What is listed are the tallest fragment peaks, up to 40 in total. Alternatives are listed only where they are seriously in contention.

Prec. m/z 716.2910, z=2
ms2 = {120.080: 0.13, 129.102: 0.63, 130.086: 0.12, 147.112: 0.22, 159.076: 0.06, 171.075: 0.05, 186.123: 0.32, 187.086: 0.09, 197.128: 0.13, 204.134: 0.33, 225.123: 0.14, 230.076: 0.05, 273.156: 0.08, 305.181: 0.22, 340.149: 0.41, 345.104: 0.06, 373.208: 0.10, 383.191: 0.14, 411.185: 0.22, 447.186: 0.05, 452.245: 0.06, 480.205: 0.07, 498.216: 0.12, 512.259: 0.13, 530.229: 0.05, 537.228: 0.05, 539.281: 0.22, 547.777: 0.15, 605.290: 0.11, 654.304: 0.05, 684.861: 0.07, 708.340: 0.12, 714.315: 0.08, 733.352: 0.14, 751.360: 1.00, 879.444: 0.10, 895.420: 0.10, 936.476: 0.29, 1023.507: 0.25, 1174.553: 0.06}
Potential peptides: {"NDDFPEPSGYM(diox)K": "very low, 35%"}
Marked peaks: y1-H2O = 129.10; y1 = 147.11; immonium F = 120.08; y1-NH3 = 130.09; y6 = 714.32; b3 = 345.10; b2 = 230.08; y4 = 530.23

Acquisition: The sample is from Arabidopsis thaliana. Enzymatic digestion was performed using trypsin. Instrument: Orbitrap Exploris 480 (fragmentation by HCD).